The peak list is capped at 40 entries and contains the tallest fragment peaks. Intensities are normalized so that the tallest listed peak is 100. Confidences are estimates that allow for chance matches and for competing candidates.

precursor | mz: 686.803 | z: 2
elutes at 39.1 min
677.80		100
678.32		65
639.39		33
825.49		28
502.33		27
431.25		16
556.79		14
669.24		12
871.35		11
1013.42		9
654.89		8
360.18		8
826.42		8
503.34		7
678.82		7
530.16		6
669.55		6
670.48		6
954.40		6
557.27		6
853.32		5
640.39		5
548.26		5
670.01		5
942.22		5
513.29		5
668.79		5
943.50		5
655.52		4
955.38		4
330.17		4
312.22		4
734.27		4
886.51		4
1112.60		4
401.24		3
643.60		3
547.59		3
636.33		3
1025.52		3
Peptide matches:
- EMSAEWHAAANR - 0.99
Chemical formula: C57H85N19O19S
Explained intensity: 68%
Bond coverage: 8 of 11
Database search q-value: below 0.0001
Measured neutral mass: 1371.591 Da
Residues whose order the peaks leave open: E1-M2, A10-R12
Marked peaks:
677.80		100 p-H2O++
678.32		65 unknown
639.39		33 y6
825.49		28 y7
502.33		27 y5
431.25		16 y4
556.79		14 y10++
669.24		12 unknown
871.35		11 b7
1013.42		9 b9
654.89		8 unknown
360.18		8 y3
826.42		8 y7 iso1
503.34		7 y5 iso1
678.82		7 unknown
530.16		6 b5-H2O
669.55		6 unknown
670.48		6 unknown
954.40		6 y8
557.27		6 unknown
853.32		5 b7-H2O
640.39		5 y6 iso1
548.26		5 b5
670.01		5 unknown
942.22		5 unknown
513.29		5 y9++
668.79		5 unknown
943.50		5 unknown
655.52		4 unknown
955.38		4 y8 iso1
330.17		4 b3-H2O
312.22		4 unknown
734.27		4 b6
886.51		4 unknown
1112.60		4 y10
401.24		3 b4-H2O
643.60		3 unknown
547.59		3 unknown
636.33		3 unknown
1025.52		3 y9

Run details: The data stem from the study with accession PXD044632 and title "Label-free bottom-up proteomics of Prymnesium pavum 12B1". Material from Prymnesium parvum was analysed. Conditions of this sample: strain: 12B1; material: lyophilized cell pellet; extract: tryptic peptides (urea/SDS lysate). Enzymatic digestion was performed using trypsin. Measured on Orbitrap Fusion (CID). MS2 resolution: low (0.5 m/z tolerance).